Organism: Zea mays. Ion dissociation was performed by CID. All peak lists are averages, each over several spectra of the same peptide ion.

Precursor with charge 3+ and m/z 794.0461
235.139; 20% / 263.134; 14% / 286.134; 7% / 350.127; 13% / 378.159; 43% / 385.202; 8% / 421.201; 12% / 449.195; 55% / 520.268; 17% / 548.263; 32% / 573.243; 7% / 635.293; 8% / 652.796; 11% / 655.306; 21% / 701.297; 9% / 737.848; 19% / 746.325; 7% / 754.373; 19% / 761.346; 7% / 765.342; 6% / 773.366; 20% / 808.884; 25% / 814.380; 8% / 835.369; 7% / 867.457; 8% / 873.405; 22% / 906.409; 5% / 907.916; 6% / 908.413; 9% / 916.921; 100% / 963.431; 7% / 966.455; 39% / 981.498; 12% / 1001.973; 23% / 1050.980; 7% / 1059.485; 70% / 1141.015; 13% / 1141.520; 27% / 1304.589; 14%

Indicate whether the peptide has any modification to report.
Yes, the peptide bears carbamidomethylation on C13.

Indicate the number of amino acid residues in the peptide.
Its length is 22 residues.

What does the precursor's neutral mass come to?
Using (m/z − 1.00728) × 3, the mass is 2379.116 Da.

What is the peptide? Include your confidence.
VYDAVSEAAGIYC(cam)NLVNEHGAK (99%)

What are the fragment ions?
916.92  y(17)²⁺
1059.49  y(20)²⁺
449.20  b(4)
378.16  b(3)
966.46  y(18)²⁺
548.26  b(5)
1141.52  y(10)
808.88  y(15)²⁺
1001.97  y(19)²⁺
873.41  y(16)²⁺
655.31  y(6)
773.37  y(14)²⁺
235.14  a(2)
754.37  y(7)
737.85  y(13)²⁺
520.27  a(5)
1304.59  y(11)
263.13  b(2)
350.13  internal-YDA
1141.02  y(21)²⁺
421.20  a(4)
981.50  y(9)
652.80  y(11)²⁺
908.41  y(17)-NH3²⁺
867.46  y(8)
635.29  b(6)
835.37  b(8)
746.33  b(7)-H2O
286.13  internal-DAV
963.43  b(10)
1050.98  y(20)-NH3²⁺
907.92  y(17)-H2O²⁺
906.41  b(9)